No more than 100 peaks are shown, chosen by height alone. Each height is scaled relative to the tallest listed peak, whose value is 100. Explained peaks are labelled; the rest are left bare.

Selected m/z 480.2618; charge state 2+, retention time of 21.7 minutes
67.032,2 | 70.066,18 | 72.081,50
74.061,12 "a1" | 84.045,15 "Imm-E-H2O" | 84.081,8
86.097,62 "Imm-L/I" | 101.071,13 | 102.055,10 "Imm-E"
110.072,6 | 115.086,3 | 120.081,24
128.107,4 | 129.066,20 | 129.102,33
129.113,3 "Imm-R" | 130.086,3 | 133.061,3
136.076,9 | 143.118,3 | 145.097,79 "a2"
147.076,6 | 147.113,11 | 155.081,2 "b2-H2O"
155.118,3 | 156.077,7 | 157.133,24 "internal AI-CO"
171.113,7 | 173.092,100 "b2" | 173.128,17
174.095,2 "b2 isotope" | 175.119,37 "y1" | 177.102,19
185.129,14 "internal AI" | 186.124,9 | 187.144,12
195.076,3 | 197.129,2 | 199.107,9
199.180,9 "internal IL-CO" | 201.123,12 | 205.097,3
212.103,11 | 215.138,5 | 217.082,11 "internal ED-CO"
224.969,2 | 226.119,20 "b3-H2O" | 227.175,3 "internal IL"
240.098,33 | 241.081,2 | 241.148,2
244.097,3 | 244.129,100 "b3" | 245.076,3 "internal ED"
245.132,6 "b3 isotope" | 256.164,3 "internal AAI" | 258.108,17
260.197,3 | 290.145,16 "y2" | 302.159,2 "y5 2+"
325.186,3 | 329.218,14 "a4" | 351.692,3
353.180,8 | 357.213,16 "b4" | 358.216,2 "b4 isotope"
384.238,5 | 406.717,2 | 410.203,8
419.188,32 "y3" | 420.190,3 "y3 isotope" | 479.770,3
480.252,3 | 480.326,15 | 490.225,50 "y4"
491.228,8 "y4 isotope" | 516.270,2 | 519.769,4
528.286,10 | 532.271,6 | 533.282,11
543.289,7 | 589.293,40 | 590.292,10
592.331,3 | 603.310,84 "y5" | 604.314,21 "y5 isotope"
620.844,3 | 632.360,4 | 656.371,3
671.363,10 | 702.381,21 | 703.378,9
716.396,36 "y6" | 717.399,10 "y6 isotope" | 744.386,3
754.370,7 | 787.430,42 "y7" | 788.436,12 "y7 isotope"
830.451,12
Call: TAAILAEDR
Confidence: 99%
Not ruled out: n/a
Chemical formula: C40H70N12O15
Calculated monoisotopic mass: 958.5084 Da
Precursor mass error: +0.7 ppm
Intensity explained: 59%
Bonds covered: 7 of 8
From protein: Uncharacterized protein (PSYICH_LOCUS332, A0A9P0CEX9)
Observed mass: 958.509 Da

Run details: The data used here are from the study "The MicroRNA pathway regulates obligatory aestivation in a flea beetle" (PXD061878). In terms of species, the sample is from Psylliodes chrysocephalus. The study asks whether the microRNA pathway regulates obligatory summer dormancy (aestivation) in the cabbage stem flea beetle. Female adults fed dsRNA against Dicer-1 and Drosha, or control dsRNA against GFP, were sampled before aestivation (5 days) and during aestivation (15 days), with controls also at 30 days. Whole-body proteomes were compared by label-free quantification. Conditions of this sample: material: whole body, adult females (pool of 4). Proteolytic enzyme: trypsin. The measurements used Q Exactive as the mass spectrometer and HCD for fragmentation.